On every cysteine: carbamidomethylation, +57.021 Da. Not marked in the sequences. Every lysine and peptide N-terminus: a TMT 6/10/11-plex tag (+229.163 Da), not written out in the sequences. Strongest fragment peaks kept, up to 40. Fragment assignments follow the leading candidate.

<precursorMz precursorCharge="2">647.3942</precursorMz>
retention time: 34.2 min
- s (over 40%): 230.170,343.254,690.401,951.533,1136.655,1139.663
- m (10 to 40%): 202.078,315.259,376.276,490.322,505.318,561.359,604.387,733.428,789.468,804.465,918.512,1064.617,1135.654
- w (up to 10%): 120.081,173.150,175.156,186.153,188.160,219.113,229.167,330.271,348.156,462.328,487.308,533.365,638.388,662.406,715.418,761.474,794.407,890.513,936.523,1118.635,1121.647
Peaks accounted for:
y1 +K: 376.28
y2 +E: 505.32
y3 +V: 604.39
y4 +E: 733.43
y5 +A: 804.47
y6 +F: 951.53
b1 +L: 343.25
b2 +F: 490.32
b3 +A: 561.36
b4 +E: 690.40
b5 +V: 789.47
b6 +E: 918.51
y2-H2O: 487.31
y4-H2O: 715.42
a1: 315.26
a2: 462.33
a3: 533.37
a4: 662.41
a5: 761.47
a6: 890.51
precursor-H2O++: 638.39
internal-FA: 219.11
internal-FAE: 348.16
imm F: 120.08
whole tag: 230.17
Suggested sequence: LFAEVEK
ID confidence: favoured
Alternatives: IFAEVEK (outside chance)
Neutral mass: 1292.774 Da

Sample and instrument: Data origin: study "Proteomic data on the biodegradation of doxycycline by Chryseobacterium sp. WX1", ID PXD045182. The specimen is from Chryseobacterium sp. P567. Experimental condition: strain: WX1; material: cells; time: 24 h; medium: doxycycline degradation medium. For digestion, trypsin was used. Precursors were fragmented using HCD; instrument: Orbitrap Exploris 480.